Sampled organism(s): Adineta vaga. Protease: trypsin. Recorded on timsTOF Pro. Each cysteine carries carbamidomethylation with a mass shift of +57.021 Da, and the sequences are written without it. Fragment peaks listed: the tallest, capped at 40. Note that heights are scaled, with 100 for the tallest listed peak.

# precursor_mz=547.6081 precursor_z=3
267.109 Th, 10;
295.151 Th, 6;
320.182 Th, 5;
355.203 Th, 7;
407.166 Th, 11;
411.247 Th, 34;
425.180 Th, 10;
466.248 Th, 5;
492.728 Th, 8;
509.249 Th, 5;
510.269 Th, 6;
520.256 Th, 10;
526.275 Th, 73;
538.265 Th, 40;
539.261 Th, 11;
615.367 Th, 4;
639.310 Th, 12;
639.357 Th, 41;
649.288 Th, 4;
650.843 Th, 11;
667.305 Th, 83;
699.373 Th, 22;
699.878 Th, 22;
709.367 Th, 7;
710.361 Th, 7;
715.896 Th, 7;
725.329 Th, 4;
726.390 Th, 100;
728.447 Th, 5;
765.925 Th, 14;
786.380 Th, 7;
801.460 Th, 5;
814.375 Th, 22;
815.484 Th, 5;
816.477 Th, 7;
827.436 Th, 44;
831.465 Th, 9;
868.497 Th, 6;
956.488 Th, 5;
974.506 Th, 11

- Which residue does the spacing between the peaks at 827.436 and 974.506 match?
  Taking the difference yields 147.070, in agreement with phenylalanine (F), residue mass 147.068.

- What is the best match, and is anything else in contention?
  {"HEGTLEFTSLDVHR": "99%"}

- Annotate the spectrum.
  {"y(3)": 411.247, "y(4)": 526.275, "y(5)": 639.357, "y(5)^2+": 320.182, "y(6)": 726.390, "y(7)": 827.436, "y(8)": 974.506, "b(2)": 267.109, "b(4)": 425.180, "b(5)": 538.265, "b(6)": 667.305, "b(7)": 814.375, "y(2)-17": 295.151, "y(4)-17": 509.249, "y(6)-17": 709.367, "y(8)-18": 956.488, "b(4)-18": 407.166, "b(5)-18": 520.256, "b(6)-18": 649.288, "b(9)-18^2+": 492.728, "a(5)": 510.269, "a(6)": 639.310, "a(7)": 786.380}

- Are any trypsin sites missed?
  It has none.

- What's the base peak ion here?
  The ion y(6) gives the peak at m/z 726.390; it corresponds to the last 6 residues (SLDVHR), charge 1+.